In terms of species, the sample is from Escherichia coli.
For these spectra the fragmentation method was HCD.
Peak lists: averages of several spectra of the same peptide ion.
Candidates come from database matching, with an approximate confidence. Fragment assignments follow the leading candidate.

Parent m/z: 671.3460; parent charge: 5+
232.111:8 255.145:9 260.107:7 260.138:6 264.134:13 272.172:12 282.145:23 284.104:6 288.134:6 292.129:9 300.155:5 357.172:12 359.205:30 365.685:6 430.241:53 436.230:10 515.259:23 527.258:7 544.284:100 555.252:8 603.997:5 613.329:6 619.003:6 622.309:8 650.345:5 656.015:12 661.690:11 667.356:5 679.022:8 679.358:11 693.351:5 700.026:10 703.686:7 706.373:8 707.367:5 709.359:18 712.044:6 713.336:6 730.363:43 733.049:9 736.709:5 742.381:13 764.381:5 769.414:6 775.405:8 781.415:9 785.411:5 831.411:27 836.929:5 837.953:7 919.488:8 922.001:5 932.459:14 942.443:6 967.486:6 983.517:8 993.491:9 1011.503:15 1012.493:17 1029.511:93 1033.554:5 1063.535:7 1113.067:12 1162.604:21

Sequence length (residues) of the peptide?
Peptide length = 30 residues.

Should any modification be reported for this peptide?
Yes. On the peptide: carbamidomethylation on C19.

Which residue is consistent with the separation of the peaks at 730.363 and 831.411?
The residue mass of threonine (T) is 101.048, which matches the gap of 101.048.

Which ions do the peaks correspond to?
272.172 y2
359.205 y3
430.241 y4
544.284 y5
730.363 y6
365.685 y6++
831.411 y7
932.459 y8
1029.511 y9
515.259 y9++
436.230 b5
622.309 b6
693.351 b7
764.381 b8
667.356 b13++
781.415 b15++
837.953 b16++
919.488 b17++
613.329 b17+++
983.517 b18++
656.015 b18+++
1063.535 b19++
709.359 b19+++
1113.067 b20++
742.381 b20+++
1162.604 b21++
775.405 b21+++
255.145 y2-NH3
527.258 y5-NH3
264.134 y5-NH3++
713.336 y6-NH3
357.172 y6-NH3++
1011.503 y9-H2O
1012.493 y9-NH3
232.111 internal C[Carbamidomethyl]V-CO
260.107 internal C[Carbamidomethyl]V
260.138 internal TW-CO
282.145 internal PTT-H2O
288.134 internal TW
292.129 internal YQ
300.155 internal PTT

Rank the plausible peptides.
{"GALGHWAAIRDGKIDLYQC[Carbamidomethyl]VVPTTWNASPR": "confident, 99%"}